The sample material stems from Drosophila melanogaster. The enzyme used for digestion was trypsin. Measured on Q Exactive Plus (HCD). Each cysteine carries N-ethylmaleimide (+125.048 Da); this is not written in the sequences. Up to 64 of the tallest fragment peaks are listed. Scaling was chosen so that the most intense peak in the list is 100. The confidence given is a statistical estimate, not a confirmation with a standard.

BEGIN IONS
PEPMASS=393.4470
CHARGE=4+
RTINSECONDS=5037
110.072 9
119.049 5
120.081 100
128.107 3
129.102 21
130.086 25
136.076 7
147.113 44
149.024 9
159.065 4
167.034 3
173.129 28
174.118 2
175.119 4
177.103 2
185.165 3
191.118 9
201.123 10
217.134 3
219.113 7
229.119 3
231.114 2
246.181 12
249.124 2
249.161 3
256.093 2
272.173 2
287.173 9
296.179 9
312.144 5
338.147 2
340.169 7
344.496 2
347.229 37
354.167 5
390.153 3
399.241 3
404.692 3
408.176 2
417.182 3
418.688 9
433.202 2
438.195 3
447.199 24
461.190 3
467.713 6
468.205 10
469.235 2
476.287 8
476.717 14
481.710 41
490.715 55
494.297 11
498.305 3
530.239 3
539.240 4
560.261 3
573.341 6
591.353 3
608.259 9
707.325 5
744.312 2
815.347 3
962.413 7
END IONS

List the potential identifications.
FADHHVEGSPFTVK
Confidence in the match: 99%

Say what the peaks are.
147.11 [y1]; 246.18 [y2]; 347.23 [y3]; 174.12 [y3^2+]; 494.30 [y4]; 591.35 [y5]; 296.18 [y5^2+]; 219.11 [b2]; 608.26 [b5]; 707.33 [b6]; 354.17 [b6^2+]; 418.69 [b7^2+]; 447.20 [b8^2+]; 490.72 [b9^2+]; 539.24 [b10^2+]; 129.10 [y1-18]; 130.09 [y1-17]; 476.29 [y4-18]; 573.34 [y5-18]; 287.17 [y5-18^2+]; 438.20 [b8-18^2+]; 962.41 [b9-18]; 481.71 [b9-18^2+]; 530.24 [b10-18^2+]; 191.12 [a2]; 173.13 [int. TV-28]; 201.12 [int. TV]; 229.12 [int. VE]; 231.11 [int. FT-18]; 249.12 [int. FT]; 390.15 [int. DHH]; 461.19 [int. ADHH]; 110.07 [imm(H)]; 120.08 [imm(F)]

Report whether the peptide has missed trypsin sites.
None were missed.

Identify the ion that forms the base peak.
The peak at m/z 120.081 is the ion imm(F), which here means the immonium ion of phenylalanine.

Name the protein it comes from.
Filamin-A (cher, Q9VEN1), residues 1684 to 1697; it is shared, with other genes numbering 2.